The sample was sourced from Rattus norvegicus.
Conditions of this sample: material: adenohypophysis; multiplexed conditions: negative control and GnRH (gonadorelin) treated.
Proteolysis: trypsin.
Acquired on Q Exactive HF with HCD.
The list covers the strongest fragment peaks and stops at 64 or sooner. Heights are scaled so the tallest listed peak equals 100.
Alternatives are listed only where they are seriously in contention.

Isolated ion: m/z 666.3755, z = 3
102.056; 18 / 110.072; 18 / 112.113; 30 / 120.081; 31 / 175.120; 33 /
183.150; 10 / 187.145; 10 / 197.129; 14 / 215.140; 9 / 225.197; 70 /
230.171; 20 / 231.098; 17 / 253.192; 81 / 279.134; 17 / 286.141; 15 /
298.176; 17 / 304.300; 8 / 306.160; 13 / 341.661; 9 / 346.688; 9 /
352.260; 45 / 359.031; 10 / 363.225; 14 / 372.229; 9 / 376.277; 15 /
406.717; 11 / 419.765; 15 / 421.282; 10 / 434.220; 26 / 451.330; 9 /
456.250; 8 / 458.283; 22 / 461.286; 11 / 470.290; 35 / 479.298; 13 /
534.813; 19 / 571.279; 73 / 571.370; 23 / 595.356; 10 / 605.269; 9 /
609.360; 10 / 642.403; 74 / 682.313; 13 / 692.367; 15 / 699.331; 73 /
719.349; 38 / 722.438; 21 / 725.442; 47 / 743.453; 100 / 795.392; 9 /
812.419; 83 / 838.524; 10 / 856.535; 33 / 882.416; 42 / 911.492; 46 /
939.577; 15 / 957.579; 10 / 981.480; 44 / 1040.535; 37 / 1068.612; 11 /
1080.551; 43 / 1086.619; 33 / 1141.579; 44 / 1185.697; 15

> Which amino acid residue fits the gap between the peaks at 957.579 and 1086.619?
The spacing comes out at 129.040. That corresponds to glutamate (E), residue mass 129.043.

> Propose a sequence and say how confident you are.
1) (+229.16)-LDLATLTEVLQHQMR, probability 99%

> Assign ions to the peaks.
  102.056 imm E
  110.072 imm H
  175.120 y1
  187.145 int(TL-CO)
  197.129 int(TL-H2O)
  215.140 int(TL)
  230.171 whole tag
  231.098 int(TE)
  286.141 y4²⁺
  306.160 y2
  341.661 y5-NH3²⁺
  406.717 y6²⁺
  434.220 y3
  456.250 y7²⁺
  458.283 b2
  571.279 y4
  571.370 b3
  642.403 b4
  682.313 y5-NH3
  699.331 y5
  725.442 b5-H2O
  743.453 b5
  795.392 y6-NH3
  812.419 y6
  838.524 b6-H2O
  856.535 b6
  911.492 y7
  939.577 b7-H2O
  957.579 b7
  1040.535 y8
  1068.612 b8-H2O
  1086.619 b8
  1141.579 y9
  1185.697 b9